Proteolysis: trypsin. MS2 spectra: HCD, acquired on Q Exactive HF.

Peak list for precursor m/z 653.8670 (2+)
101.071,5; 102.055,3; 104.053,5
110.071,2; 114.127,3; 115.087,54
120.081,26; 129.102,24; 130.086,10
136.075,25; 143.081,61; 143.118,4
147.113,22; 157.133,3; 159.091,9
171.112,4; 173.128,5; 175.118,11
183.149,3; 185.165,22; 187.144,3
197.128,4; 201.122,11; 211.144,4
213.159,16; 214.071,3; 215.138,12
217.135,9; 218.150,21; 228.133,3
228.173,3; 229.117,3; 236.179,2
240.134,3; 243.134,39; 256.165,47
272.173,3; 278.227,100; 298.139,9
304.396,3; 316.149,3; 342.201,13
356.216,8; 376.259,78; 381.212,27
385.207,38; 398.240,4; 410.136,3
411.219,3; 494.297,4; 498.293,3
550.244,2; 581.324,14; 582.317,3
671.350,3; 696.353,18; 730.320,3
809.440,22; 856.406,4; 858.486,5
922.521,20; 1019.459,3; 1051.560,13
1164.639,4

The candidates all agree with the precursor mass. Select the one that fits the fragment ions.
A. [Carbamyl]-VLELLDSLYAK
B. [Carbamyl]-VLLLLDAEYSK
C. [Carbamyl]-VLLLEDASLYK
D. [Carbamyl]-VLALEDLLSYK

Selected: A, [Carbamyl]-VLELLDSLYAK.

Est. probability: 0.90
Annotation:
143.081	b1
115.087	a1
256.165	b2
243.134	internal-LE
385.207	b3
381.212	y3
136.075	immonium Y
129.102	y1-H2O
147.113	y1
809.440	y7
218.150	y2
922.521	y8
696.353	y6
581.324	y5
1051.560	y9
342.201	internal-LLD
215.138	internal-LE-CO
201.122	y2-NH3
130.086	y1-NH3
298.139	internal-LDS-H2O
356.216	internal-LEL
1164.639	y10
494.297	y4
498.293	b4
102.055	immonium E
229.117	internal-LD
316.149	internal-LDS
228.173	a2